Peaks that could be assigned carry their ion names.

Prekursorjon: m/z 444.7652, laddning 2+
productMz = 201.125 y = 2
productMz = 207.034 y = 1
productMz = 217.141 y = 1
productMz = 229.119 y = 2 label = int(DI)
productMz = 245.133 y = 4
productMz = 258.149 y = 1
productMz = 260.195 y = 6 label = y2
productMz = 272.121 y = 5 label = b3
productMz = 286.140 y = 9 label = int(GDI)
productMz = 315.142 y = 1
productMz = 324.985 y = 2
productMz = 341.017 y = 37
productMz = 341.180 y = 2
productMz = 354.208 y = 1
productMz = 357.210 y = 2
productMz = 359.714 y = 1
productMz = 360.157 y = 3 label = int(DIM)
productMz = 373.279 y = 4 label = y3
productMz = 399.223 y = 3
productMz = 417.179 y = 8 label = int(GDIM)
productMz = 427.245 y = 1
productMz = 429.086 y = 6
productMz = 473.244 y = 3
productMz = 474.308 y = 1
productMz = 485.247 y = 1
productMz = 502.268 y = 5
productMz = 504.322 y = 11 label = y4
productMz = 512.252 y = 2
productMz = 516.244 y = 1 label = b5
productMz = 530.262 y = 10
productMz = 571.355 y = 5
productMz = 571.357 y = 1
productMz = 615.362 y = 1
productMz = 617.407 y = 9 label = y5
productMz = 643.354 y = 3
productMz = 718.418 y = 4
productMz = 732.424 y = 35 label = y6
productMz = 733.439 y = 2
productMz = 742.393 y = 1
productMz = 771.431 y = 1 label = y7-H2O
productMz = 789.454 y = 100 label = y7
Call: VGDIMLIK 98%
Modified residues: none
Molecular formula: C40H73N9O11S
Precursor mass error: +0.9 ppm
Explained intensity: 65%
Neutral mass: 887.516 Da
Order not fixed by the main ion series: I7-K8

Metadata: The biological material was derived from Oncorhynchus mykiss. Sample conditions: material: posterior intestinal mucosa; treatment: Yersinia ruckeri biotype 1 (CSF007-82) bath exposure; time: 3 days post exposure; extract: FASP tryptic digest. Proteins were digested with trypsin. Acquisition was done on TripleTOF 5600.